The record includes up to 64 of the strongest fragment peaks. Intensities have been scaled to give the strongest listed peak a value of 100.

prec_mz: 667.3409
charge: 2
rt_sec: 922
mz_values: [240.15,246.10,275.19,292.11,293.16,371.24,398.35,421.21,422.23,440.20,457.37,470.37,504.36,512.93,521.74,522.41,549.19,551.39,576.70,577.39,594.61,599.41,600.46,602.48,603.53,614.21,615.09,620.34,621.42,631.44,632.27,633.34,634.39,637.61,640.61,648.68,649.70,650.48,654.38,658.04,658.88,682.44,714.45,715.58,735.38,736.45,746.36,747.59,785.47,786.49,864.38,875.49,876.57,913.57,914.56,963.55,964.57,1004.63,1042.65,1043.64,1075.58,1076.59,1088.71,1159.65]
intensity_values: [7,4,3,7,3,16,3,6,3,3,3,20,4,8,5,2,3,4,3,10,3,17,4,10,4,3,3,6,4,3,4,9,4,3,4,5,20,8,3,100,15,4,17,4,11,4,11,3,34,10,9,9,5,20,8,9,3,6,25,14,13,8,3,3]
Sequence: YQEKADEVPVR [0.99]
Modifications: none | Calculated monoisotopic mass: 1332.6674 Da | Bond coverage: 8 of 10 | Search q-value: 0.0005 | Neutral mass: 1332.667 Da | Order not fixed by the main ion series: Y1-Q2, P9-V10
Peak annotations: 371.24 [y3] | 470.37 [y4] | 599.41 [y5] | 714.45 [y6] | 785.47 [y7] | 913.57 [y8] | 457.37 [y8^2] | 1042.65 [y9] | 292.11 [b2] | 421.21 [b3] | 549.19 [b4] | 620.34 [b5] | 735.38 [b6] | 864.38 [b7] | 963.55 [b8] | 1159.65 [b10] | 512.93 [y9-18^2] | 275.19 [b2-17] | 658.04 [parent-18^2] | 600.46 [y5 13C] | 715.58 [y6 13C] | 736.45 [b6 13C] | 786.49 [y7 13C] | 914.56 [y8 13C] | 964.57 [b8 13C] | 1043.64 [y9 13C]

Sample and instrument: The specimen is from Bacillus subtilis subsp. subtilis str. 168. The sample was digested using trypsin. How were the ions fragmented? By CID. Expect fragment mass errors of up to 0.5 m/z.